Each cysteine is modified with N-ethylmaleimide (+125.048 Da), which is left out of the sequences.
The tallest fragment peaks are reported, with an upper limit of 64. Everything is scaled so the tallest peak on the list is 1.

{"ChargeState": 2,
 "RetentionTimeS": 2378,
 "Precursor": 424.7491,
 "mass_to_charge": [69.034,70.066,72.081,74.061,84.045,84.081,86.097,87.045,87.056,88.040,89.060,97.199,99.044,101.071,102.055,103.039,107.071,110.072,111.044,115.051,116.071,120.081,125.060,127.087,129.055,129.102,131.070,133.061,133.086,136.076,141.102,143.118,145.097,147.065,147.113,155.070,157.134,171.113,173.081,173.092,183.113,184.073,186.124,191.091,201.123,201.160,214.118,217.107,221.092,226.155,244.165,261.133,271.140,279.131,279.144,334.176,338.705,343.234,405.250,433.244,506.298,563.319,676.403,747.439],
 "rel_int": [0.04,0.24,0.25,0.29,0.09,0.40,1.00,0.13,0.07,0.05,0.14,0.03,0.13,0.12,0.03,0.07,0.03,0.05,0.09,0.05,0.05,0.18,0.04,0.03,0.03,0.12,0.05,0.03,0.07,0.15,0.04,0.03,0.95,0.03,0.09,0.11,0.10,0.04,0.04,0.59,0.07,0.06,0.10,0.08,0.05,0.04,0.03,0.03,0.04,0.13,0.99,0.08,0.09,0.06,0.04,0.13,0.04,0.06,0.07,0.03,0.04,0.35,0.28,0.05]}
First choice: TAIGYVPK
How sure: confident, 99%
Modifications: none
Precursor mass error: +3.9 ppm
Matched intensity: 70%
Backbone bonds with an ion: 7 of 7
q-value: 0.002
Protein match: Phosphoenolpyruvate carboxykinase [GTP] (pck-1, O44906)
Protein positions: 582-589
Taxon: Caenorhabditis elegans
Neutral mass: 847.484 Da
Termini: one end was not made by the enzyme
Order taken from the database: none
Fragment assignments: 147.113: y1 | 244.165: y2 | 343.234: y3 | 506.298: y4 | 563.319: y5 | 676.403: y6 | 338.705: y6 2+ | 747.439: y7 | 173.092: b2 | 129.102: y1-H2O | 226.155: y2-H2O | 74.061: a1 | 145.097: a2 | 143.118: int. IG-CO | 171.113: int. IG | 221.092: int. GY | 334.176: int. IGY | 433.244: int. IGYV | 70.066: P immonium | 72.081: V immonium | 84.081: K-NH3 immonium | 86.097: L/I immonium | 136.076: Y immonium

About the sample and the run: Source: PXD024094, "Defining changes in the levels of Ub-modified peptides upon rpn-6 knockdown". The sample was prepared from Caenorhabditis elegans. Conditions of this sample: material: whole worms; genotype: wild type; time: day 5 of adulthood; extract: diGly (K-ε-GG) peptide enrichment; treatment: rpn-6 RNAi. The enzyme used for digestion was trypsin. Instrument and fragmentation method: Q Exactive HF, HCD.